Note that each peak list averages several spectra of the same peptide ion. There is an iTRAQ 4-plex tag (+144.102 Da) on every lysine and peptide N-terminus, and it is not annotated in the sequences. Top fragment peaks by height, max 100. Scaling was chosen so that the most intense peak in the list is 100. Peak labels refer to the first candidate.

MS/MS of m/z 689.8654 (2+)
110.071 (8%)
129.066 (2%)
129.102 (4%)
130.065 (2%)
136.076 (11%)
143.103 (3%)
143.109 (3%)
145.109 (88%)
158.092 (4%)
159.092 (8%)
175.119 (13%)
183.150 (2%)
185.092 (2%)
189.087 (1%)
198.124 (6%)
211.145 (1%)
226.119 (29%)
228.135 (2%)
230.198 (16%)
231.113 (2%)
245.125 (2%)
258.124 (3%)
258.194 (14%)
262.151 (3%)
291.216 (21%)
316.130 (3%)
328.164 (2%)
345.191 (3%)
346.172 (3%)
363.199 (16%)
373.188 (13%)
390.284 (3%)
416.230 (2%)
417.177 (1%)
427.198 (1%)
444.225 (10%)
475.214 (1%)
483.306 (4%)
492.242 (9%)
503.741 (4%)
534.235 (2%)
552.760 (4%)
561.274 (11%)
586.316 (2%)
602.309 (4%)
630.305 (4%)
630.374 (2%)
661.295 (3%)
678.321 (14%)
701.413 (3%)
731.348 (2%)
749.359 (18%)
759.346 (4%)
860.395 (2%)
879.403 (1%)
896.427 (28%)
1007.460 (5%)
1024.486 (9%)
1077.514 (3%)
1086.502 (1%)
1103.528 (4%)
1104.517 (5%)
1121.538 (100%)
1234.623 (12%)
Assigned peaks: y_1 +R at 175.119, y_2 +S at 262.151, y_3 +T at 363.199, y_4 +E at 492.242, y_5 +W at 678.321, y_6 +A at 749.359, y_7 +F at 896.427, y_8 +Q at 1024.486, y_9 +P at 1121.538, y_9++ at 561.274, b_1 +I at 258.194, b_3 +PQ at 483.306, b_4 +F at 630.374, b_5 +A at 701.413, y_1-NH3 at 158.092, y_2-NH3 at 245.125, y_3-H2O at 345.191, y_3-NH3 at 346.172, y_4-NH3 at 475.214, y_5-NH3 at 661.295, y_6-H2O at 731.348, y_7-NH3 at 879.403, y_8-NH3 at 1007.460, y_8-H2O++ at 503.741, y_9-H2O at 1103.528, y_9-NH3 at 1104.517, y_9-NH3++ at 552.760, a_1 at 230.198, int(TS) at 189.087, int(PQ-CO) at 198.124, int(PQ) at 226.119, int(AW) at 258.124, int(WE) at 316.130, int(PQF) at 373.188, int(WET) at 417.177, int(PQFA) at 444.225, int(FAWE) at 534.235, int(PQFAW) at 630.305, int(PQFAWE) at 759.346, W immonium at 159.092, whole tag at 145.109
Best candidate: IPQFAWETSR [99%]
Modifications: only the fixed ones
Theoretical neutral mass: 1377.7163 Da
Matched intensity: 83%
Bonds covered: 9 of 9
From protein: Aquaglyceroporin (AQP, Q8II36)
Residues: 119-128
Species: Plasmodium falciparum
Residues whose order the peaks leave open: none

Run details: The origin of the sample is Plasmodium falciparum. Precursor fragmentation: HCD.